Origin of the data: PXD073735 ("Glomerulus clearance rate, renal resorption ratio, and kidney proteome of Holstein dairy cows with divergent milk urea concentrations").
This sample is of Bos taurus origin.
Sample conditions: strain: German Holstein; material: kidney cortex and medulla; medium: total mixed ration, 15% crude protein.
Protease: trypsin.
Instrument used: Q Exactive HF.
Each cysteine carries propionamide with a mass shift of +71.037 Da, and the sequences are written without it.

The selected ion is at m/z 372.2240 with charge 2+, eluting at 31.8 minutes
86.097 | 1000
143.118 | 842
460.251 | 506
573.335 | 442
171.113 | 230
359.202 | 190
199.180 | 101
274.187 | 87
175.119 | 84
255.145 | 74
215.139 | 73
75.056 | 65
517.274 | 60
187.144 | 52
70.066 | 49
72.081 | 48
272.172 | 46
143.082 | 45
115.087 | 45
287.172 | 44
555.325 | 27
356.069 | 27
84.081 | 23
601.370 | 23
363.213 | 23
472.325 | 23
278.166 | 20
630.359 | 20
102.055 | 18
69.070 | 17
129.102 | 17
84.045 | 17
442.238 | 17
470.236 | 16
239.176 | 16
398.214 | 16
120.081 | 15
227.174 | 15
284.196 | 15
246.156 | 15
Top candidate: GIITSPR
Estimated confidence: 0.99
Elemental formula: C32H58N10O10 | Precursor mass error: -0.4 ppm | Share of listed intensity explained: 86% | Organism: Bos taurus | Measured neutral mass: 742.433 Da
Interpreted peaks:
* 86.097 = imm. L/I
* 143.118 = a2
* 460.251 = y4
* 573.335 = y5
* 171.113 = b2
* 359.202 = y3
* 199.180 = int. II-CO
* 175.119 = y1
* 255.145 = y2-NH3
* 215.139 = int. IT
* 187.144 = int. IT-CO
* 70.066 = imm. P
* 272.172 = y2
* 287.172 = y5^2+
* 555.325 = y5-H2O
* 363.213 = precursor-H2O^2+
* 278.166 = y5-H2O^2+
* 442.238 = y4-H2O
* 227.174 = int. II
* 284.196 = b3